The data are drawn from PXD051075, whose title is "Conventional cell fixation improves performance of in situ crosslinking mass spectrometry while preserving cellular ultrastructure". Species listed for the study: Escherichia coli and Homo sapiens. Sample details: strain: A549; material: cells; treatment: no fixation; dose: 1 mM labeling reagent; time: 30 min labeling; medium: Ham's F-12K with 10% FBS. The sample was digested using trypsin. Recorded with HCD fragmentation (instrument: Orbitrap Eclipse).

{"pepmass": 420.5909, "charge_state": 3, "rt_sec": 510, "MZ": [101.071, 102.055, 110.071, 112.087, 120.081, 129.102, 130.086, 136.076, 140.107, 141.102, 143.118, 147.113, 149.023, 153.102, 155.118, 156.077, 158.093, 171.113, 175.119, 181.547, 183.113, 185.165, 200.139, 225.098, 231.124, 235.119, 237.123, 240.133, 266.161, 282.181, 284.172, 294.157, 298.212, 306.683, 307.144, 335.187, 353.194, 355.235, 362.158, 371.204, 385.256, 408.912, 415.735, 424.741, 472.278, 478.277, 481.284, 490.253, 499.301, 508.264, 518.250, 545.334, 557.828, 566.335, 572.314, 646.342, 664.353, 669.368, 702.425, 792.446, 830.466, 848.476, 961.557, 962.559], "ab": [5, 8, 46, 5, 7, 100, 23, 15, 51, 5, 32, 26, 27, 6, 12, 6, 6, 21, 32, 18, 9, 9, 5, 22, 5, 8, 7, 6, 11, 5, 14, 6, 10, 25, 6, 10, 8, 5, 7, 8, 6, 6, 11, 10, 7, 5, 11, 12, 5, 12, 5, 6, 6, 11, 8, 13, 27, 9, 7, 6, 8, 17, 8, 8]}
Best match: KAVLK[Propionyl]GVHSHK (high, 90%)
PTMs: propionylation on K5 | Calculated monoisotopic mass: 1258.7510 Da | Explained intensity: 52% | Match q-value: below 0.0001 | Order not fixed by the main ion series: G6-V7
Interpreted peaks:
* 129.102 = y1-H2O
* 110.071 = immonium H
* 664.353 = y6
* 147.113 = y1
* 130.086 = y1-NH3
* 848.476 = y7
* 284.172 = y2
* 646.342 = y6-H2O
* 508.264 = y4
* 490.253 = y4-H2O
* 266.161 = y2-H2O
* 415.735 = y7-H2O 2+
* 566.335 = y10 2+
* 481.284 = y8 2+
* 424.741 = y7 2+
* 183.113 = b2-NH3
* 353.194 = y3-H2O
* 962.559 = y8 13C
* 830.466 = y7-H2O
* 371.204 = y3
* 961.557 = y8
* 472.278 = y8-H2O 2+
* 362.158 = internal HSH
* 294.157 = internal GVH
* 557.828 = y10-NH3 2+
* 478.277 = internal K[Propionyl]GVH
* 200.139 = b2
* 282.181 = b3-NH3
* 141.102 = b3-H2O 2+
* 355.235 = internal LK[Propionyl]G